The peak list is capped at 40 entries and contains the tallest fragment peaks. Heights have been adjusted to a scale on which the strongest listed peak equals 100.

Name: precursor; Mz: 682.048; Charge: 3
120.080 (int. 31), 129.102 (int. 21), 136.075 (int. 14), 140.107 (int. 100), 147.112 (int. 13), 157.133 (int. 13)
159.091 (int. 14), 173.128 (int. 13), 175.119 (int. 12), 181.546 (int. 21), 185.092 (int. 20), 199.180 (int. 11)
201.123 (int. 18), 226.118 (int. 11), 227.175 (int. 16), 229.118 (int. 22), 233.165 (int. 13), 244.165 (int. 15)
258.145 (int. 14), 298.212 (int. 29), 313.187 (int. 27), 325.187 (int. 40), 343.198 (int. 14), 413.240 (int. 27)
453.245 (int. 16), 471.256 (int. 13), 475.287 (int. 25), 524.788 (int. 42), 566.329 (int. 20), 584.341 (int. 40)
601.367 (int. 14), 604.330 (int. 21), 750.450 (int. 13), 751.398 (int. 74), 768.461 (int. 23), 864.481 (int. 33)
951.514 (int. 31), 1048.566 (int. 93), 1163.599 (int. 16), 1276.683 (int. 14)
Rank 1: GTK[Propionyl]QLK[Propionyl]LDPSIFESLQK
Estimated probability: 0.90
Elemental formula: C93H154N22O29
Theoretical neutral mass: 2043.1252 Da
Explained intensity: 75%
Bonds covered: 12 of 16
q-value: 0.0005
Protein: RuvB-like 1 (RUVBL1, Q9Y265)
Protein positions: 166-182
Taxon: Homo sapiens
Precursor neutral mass: 2043.122 Da
Order not shown by the fragments: G1-K3, S14-Q16
What each peak is: 120.08 immonium F, 129.10 y_1-H2O, 147.11 y_1, 173.13 internal-SI-CO, 185.09 internal-PS, 201.12 internal-SI, 229.12 internal-LD, 258.15 y_2-NH3, 298.21 internal-LK[Propionyl], 313.19 internal-K[Propionyl]Q, 325.19 b_3-H2O, 343.20 b_3, 413.24 internal-K[Propionyl]LD, 453.25 b_4-H2O, 471.26 b_4, 475.29 y_4, 524.79 y_9²⁺, 566.33 b_5-H2O, 584.34 b_5, 604.33 y_5, 750.45 b_6-H2O, 751.40 y_6, 768.46 b_6, 864.48 y_7, 951.51 y_8, 1048.57 y_9, 1163.60 y_10, 1276.68 y_11

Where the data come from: Organisms in this study: Escherichia coli and Homo sapiens. Experimental condition: strain: A549; material: cells; treatment: 4% formaldehyde fixation; dose: 1 mM labeling reagent; time: 30 min labeling; medium: Ham's F-12K with 10% FBS. Enzyme used for proteolysis: trypsin. The spectra come from Orbitrap Eclipse, and fragmentation was by HCD.